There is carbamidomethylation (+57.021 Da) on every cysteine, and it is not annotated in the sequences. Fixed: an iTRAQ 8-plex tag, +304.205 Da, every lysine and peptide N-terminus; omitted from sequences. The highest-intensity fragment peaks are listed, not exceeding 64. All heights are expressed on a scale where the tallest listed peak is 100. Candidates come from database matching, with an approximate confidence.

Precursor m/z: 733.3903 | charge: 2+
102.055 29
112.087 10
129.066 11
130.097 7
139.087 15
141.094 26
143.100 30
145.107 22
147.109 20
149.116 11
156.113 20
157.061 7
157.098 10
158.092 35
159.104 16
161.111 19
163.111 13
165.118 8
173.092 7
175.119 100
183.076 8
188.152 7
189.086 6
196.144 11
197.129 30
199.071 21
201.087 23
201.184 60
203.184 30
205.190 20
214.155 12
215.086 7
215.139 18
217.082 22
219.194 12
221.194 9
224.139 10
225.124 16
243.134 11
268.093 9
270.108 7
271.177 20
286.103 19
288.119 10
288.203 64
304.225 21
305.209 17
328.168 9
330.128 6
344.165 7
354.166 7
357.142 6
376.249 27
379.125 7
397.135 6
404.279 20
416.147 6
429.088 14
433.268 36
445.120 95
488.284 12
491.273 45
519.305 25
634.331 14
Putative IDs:
* QLESSEAEIR | high
PTMs: only the fixed ones
Chemical formula: C54[13C]7H104N17[15N]O23
Theoretical neutral mass: 1464.7727 Da
Bonds covered: 4 of 9
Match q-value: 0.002
Residues whose order the peaks leave open: L2-E6, A7-E8
Assignments: 175.119 = y1+, 288.203 = y2+, 488.284 = y4+, 433.268 = b1+, 158.092 = y1-NH3+, 271.177 = y2-NH3+, 344.165 = y6-NH3++, 270.108 = internal SEA-H2O, 288.119 = internal SEA, 330.128 = internal EAE, 102.055 = E immonium, 112.087 = R-NH3 immonium, 305.209 = cleaved tag

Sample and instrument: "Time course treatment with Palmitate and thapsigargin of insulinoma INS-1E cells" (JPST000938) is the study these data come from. The biological source of the sample is Rattus rattus. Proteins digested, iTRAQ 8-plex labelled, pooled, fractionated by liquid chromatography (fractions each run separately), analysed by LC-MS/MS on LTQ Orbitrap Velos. Recorded for this sample: material: INS-1E insulinoma cells; strain: INS-1E. Enzyme: trypsin. For these measurements the instrument was LTQ Orbitrap Velos and fragmentation was done by HCD.